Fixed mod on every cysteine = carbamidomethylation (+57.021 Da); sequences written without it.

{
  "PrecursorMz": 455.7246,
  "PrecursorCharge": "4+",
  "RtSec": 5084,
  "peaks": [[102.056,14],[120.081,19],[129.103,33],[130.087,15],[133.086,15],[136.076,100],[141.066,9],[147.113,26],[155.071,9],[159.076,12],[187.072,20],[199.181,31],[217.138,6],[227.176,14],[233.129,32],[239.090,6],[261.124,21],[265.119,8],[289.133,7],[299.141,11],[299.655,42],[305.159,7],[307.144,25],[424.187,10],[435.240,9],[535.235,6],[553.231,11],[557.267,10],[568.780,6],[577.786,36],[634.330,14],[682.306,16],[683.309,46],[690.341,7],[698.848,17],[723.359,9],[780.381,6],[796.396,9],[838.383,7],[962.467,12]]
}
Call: PYYEIGERVDYKCK, secure
Species: Homo sapiens | Neutral mass: 1818.869 Da | Residues whose order the peaks leave open: P1-Y2, G6-D10
Fragment assignments: imm(E) (102.056) | y1-H2O (129.103) | y1-NH3 (130.087) | imm(Y) (136.076) | y1 (147.113) | GE-CO internal (159.076) | GE internal (187.072) | a2 (233.129) | b2 (261.124) | y2-H2O (289.133) | y4++ (299.655) | y2 (307.144) | b3 (424.187) | y3 (435.240) | b4 (553.231) | y9-H2O++ (568.780) | y9++ (577.786) | y10++ (634.330) | y11-NH3++ (690.341) | y11++ (698.848) | y12++ (780.381)

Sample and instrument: Organism(s): Homo sapiens. Experimental condition: material: colorectal tissue, microdissected cells (FFPE); clinical group: adenoma. The protease used was trypsin. Fragmentation | HCD.